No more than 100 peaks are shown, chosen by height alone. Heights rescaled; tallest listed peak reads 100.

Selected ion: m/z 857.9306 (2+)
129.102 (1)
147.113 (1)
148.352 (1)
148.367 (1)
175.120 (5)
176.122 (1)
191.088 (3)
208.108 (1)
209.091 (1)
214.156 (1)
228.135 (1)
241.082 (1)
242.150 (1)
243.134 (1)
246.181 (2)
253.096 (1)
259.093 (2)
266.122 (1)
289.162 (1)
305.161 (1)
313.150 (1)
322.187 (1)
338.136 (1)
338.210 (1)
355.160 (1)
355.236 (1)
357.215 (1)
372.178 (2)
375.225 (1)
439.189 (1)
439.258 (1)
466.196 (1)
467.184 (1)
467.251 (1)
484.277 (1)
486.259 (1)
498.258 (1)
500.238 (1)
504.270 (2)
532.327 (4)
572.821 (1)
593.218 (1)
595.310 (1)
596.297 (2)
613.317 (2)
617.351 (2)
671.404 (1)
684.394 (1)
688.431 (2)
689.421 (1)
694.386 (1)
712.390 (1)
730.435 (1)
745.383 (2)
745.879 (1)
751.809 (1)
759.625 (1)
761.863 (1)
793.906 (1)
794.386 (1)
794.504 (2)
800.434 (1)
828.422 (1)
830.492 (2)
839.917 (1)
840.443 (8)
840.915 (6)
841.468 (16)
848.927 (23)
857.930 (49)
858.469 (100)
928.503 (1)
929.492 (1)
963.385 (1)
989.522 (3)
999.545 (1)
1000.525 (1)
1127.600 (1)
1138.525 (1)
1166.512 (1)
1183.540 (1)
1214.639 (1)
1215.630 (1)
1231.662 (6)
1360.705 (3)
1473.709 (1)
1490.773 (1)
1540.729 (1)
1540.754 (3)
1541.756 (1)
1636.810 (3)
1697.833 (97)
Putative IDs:
1. QPEESGAAQERPLFR, 99%
Mods: none | Elemental formula: C73H115N23O25 | Theoretical neutral mass: 1713.8434 Da | Bond coverage: 9 of 14 | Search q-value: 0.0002
What each peak is:
- y1+, 175.120
- y1+ isotope, 176.122
- b2-H2O+, 208.108
- b2-NH3+, 209.091
- y2-NH3+, 305.161
- y2+, 322.187
- b3-NH3+, 338.136
- b3+, 355.160
- b4-H2O+, 466.196
- b4-NH3+, 467.184
- y4+, 532.327
- y10++, 572.821
- y5-NH3+, 671.404
- y5+, 688.431
- y13++, 745.383
- y13++ isotope, 745.879
- y14++, 793.906
- prec-H2O++, 848.927
- prec++, 857.930
- y7-NH3+, 928.503
- y8-NH3+, 999.545
- y10-NH3+, 1127.600
- b11-NH3+, 1166.512
- b11+, 1183.540
- y11-NH3+, 1214.639
- y11+, 1231.662
- y12+, 1360.705
- b14+, 1540.754
- b14+ isotope, 1541.756

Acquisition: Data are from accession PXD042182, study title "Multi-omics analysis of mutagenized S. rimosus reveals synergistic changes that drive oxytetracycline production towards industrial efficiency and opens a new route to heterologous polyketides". The sample was obtained from Streptomyces rimosus subsp. rimosus. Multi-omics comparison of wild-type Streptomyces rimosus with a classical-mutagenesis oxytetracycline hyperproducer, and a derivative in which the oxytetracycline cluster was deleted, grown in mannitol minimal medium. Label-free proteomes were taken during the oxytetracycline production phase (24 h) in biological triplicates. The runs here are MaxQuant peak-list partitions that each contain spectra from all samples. Sample details: material: cells. The digesting enzyme was trypsin. These spectra were measured on Q Exactive HF. Note that fragments of known charge are reported as if singly charged.